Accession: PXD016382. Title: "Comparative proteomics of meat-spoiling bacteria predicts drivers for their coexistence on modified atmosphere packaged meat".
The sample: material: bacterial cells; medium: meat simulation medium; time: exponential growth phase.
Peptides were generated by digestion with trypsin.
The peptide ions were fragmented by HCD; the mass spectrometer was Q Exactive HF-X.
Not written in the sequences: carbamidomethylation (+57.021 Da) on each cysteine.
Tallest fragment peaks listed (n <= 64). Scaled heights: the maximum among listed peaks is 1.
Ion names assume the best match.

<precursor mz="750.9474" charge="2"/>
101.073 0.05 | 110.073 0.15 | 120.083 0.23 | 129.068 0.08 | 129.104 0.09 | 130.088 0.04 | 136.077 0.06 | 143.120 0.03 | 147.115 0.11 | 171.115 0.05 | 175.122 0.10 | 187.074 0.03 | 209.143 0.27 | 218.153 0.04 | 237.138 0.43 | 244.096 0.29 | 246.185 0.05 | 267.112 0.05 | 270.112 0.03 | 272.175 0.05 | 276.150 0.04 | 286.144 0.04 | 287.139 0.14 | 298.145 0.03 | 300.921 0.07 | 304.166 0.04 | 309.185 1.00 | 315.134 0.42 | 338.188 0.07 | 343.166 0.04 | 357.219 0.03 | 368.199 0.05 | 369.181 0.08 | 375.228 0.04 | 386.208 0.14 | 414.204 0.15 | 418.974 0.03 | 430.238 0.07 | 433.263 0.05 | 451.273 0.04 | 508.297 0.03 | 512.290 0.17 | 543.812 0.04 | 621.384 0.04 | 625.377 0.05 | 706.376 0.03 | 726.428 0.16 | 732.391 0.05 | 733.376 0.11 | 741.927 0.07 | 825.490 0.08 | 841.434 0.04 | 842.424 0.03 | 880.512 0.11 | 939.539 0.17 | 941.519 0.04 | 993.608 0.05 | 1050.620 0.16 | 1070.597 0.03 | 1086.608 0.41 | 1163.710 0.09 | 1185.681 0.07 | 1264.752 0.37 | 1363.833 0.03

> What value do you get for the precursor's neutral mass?
The value is 1499.880 Da, the product of (m/z − 1.00728) and 2.

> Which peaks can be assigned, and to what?
101.073 = Q immonium; 110.073 = H immonium; 175.122 = y1; 209.143 = a2; 237.138 = b2; 272.175 = y2; 338.188 = b3; 375.228 = y7-NH3++; 433.263 = b4-H2O; 451.273 = b4; 508.297 = b5; 621.384 = b6; 880.512 = y9; 993.608 = y10; 1050.620 = y11; 1163.710 = y12; 1264.752 = y13; 1363.833 = y14

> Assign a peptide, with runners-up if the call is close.
HVTIGLGGPLQGVPR (prob. 0.99)
Apparently also in the isolation window: GADAVFNVTIHEVK, charge 2, m/z 750.41; its peaks: 129.068 = b2; 147.115 = y1; 244.096 = b3; 246.185 = y2; 315.134 = b4; 414.204 = b5; 512.290 = y4; 625.377 = y5; 726.428 = y6; 825.490 = y7; 939.539 = y8; 1086.608 = y9; 1185.681 = y10